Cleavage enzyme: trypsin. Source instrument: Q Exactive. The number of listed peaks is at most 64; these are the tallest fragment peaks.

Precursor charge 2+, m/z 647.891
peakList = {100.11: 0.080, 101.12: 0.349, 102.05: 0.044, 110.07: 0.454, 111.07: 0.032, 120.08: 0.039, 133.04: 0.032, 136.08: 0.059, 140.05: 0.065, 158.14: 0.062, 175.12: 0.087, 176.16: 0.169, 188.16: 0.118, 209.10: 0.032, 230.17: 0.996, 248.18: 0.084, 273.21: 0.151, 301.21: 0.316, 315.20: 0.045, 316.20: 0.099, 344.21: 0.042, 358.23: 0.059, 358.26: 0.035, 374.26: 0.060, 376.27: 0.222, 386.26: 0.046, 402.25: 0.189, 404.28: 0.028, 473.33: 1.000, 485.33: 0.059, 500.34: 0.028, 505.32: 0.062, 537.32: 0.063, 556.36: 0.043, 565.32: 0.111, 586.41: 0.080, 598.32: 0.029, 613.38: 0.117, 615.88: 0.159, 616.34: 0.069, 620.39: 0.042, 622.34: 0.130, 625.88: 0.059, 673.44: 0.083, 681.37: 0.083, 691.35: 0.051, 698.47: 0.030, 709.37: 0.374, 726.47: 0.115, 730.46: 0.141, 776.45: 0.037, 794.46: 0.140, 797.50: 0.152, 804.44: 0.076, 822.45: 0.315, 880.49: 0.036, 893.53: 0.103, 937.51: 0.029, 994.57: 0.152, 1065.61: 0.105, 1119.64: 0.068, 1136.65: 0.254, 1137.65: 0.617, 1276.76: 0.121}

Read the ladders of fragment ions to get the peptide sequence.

The precursor has m/z 647.891 and charge 2+, which gives a neutral mass of 1293.767 Da.

From a start of water plus a proton (19.018), the y ions read from the C-terminal end:
y1 376.27: +357.25 = K(+229.16)
y2 473.33: +97.06 = P
y3 586.41: +113.08 = L/I
y4 673.44: +87.03 = S
y5 730.46: +57.02 = G
y6 893.53: +163.07 = Y
y7 994.57: +101.04 = T
Last y ion to whole peptide (MH+): 300.20 = A with the terminal +229.16

Take a proton (1.007) as the start and read the b series from the N-terminus:
b1 301.21: +300.20 = A with the terminal +229.16
b2 402.25: +101.04 = T
b3 565.32: +163.07 = Y
b4 622.34: +57.02 = G
b5 709.37: +87.03 = S
b6 822.45: +113.08 = L/I
Final b -> MH+ less water: 454.31 = a gap (could be K(+229.16) + P, in either order)

With a calculated mass of 1293.770 Da, [+229.1629]-ATYGSLPK[+229.1629] is the matched peptide. Caveat: nothing in these steps tells L from I.

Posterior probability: 0.99
Annotated peaks: 136.08 -> imm. Y, 230.17 -> intact tag, 273.21 -> a1+, 301.21 -> b1+, 358.26 -> y1-H2O+, 374.26 -> a2+, 376.27 -> y1+, 402.25 -> b2+, 473.33 -> y2+, 537.32 -> a3+, 565.32 -> b3+, 586.41 -> y3+, 622.34 -> b4+, 673.44 -> y4+, 681.37 -> a5+, 691.35 -> b5-H2O+, 709.37 -> b5+, 730.46 -> y5+, 794.46 -> a6+, 804.44 -> b6-H2O+, 822.45 -> b6+, 893.53 -> y6+, 994.57 -> y7+